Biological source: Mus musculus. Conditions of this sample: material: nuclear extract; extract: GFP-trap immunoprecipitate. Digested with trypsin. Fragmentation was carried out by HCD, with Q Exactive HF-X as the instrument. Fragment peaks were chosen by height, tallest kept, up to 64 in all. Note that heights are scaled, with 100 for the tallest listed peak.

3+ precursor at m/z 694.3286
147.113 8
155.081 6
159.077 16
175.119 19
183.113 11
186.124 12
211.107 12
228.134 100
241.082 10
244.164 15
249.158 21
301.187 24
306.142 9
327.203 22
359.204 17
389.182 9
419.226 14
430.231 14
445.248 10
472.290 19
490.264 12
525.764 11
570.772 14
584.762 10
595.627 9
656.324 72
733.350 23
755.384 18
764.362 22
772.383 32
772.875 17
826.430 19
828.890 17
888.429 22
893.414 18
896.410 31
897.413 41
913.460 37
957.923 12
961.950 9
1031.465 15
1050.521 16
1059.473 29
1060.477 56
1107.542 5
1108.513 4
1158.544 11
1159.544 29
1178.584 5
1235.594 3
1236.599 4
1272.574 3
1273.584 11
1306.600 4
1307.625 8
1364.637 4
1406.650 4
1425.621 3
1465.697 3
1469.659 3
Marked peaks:
mz,ion
147.113,y1 +K
244.164,y2 +P
301.187,y3 +G
430.231,y4 +E
656.324,y6 +PE
755.384,y7 +V
826.430,y8 +A
913.460,y9 +S
1050.521,y10 +H
525.764,y10^2
1107.542,y11 +G
1178.584,y12 +A
1307.625,y13 +E
772.383,y15^2 +HV
888.429,y17^2 +TM
961.950,y18^2 +F
159.077,b2 +SA
306.142,b3 +F
1031.465,b10
584.762,b11^2 +H
828.890,y16-H2O^2
389.182,b4-H2O
Top hit: SAFTMHVEAGHSAVPEEGPK
Chance of being right: 99%
Mods: none
Formula: C90H137N25O30S
Monoisotopic mass: 2079.9684 Da
Error: -2.1 ppm
Bond coverage: 15 of 19
Residues the ladder does not order: S1-A2, T4-M5, H6-V7, P15-E16